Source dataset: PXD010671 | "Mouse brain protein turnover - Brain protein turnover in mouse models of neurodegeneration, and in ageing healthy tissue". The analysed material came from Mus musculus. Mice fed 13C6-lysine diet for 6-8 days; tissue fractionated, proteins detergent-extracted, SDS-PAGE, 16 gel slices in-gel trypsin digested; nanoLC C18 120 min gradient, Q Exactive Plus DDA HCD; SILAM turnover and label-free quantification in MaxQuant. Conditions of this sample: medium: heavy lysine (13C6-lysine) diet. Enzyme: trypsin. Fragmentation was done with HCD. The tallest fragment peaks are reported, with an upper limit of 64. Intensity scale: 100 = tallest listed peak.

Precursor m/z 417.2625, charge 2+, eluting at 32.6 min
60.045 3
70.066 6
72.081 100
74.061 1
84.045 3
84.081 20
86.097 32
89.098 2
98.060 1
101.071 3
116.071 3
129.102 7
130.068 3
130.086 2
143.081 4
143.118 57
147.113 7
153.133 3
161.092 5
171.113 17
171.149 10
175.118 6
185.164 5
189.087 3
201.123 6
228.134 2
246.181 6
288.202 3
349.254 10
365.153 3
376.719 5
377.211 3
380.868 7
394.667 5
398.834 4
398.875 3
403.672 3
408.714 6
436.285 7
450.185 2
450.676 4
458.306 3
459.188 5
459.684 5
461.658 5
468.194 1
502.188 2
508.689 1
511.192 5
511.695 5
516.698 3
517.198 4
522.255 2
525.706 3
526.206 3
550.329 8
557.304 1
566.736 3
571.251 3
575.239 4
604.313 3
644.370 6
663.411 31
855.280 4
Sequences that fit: {"AVLNSPVK[Label:13C(6)]": "near certain"}
Error: -1.1 ppm
Share of listed intensity explained: 56%
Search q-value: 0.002
Protein match: SEC24 homolog C, COPII coat complex component (Sec24c, G3X972)
Protein's organism: Mus musculus
Identified fragments: imm(S) at 60.045; imm(P) at 70.066; imm(V) at 72.081; imm(L/I) at 86.097; a2 at 143.118; y1 at 153.133; b2 at 171.113; internal LN at 228.134; y3 at 349.254; y4 at 436.285; y5 at 550.329; y6 at 663.411